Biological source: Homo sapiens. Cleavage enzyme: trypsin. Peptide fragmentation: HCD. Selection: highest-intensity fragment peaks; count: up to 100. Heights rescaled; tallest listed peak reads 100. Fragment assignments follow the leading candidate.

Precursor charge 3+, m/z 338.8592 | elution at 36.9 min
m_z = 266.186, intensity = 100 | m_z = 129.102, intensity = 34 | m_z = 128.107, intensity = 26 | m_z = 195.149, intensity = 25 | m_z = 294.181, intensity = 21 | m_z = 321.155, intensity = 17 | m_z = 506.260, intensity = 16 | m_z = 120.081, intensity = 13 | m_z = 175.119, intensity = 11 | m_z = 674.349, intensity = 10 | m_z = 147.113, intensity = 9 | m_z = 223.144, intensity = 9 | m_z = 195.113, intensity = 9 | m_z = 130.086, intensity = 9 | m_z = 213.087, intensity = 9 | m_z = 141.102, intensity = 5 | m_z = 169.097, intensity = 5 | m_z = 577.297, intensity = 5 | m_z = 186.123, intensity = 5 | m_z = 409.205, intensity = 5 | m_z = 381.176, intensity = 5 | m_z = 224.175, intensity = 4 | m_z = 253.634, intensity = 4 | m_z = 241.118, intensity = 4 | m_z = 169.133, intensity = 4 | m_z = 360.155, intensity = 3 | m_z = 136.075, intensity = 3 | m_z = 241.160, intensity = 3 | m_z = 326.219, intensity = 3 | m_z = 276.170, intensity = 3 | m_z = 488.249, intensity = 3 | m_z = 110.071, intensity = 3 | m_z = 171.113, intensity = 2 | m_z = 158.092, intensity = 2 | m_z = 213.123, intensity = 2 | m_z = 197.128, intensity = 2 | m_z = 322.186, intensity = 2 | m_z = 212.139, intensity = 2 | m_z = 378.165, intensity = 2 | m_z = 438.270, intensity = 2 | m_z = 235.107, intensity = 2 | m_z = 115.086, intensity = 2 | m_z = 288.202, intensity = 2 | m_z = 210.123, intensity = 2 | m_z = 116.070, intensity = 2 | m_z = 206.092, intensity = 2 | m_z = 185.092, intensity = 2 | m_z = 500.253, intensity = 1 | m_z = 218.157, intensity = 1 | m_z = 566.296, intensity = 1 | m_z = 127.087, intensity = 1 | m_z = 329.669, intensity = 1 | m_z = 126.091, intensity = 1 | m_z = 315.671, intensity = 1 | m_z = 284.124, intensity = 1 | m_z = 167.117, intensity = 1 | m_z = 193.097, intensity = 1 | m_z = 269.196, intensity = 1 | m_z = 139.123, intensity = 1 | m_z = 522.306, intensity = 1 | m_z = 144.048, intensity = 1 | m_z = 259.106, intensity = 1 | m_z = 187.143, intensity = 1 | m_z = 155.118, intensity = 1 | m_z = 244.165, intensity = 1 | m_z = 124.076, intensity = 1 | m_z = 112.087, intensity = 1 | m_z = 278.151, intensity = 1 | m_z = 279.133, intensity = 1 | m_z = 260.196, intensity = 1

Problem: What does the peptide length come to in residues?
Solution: Number of residues: 9.

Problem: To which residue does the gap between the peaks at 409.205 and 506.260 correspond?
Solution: With a residue mass of 97.053, proline (P) matches the gap of 97.055.

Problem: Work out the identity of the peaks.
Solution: 147.113 y1, 294.181 y2, 409.205 y3, 506.260 y4, 253.634 y4++, 577.297 y5, 674.349 y6, 213.123 b2, 171.113 b3++, 438.270 b4, 129.102 y1-H2O, 130.086 y1-NH3, 276.170 y2-H2O, 488.249 y4-H2O, 195.113 b2-H2O, 128.107 a1, 284.124 APD internal, 360.155 PDF internal, 381.176 PAPD internal, 120.081 Imm-F

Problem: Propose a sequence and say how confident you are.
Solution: [Acetyl]-IGKPAPDFK [99%]

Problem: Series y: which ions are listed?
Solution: y1, y2, y3, y4, y5 and y6.

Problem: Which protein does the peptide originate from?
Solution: Peroxiredoxin-2 (PRDX2, P32119), residues 8 to 16.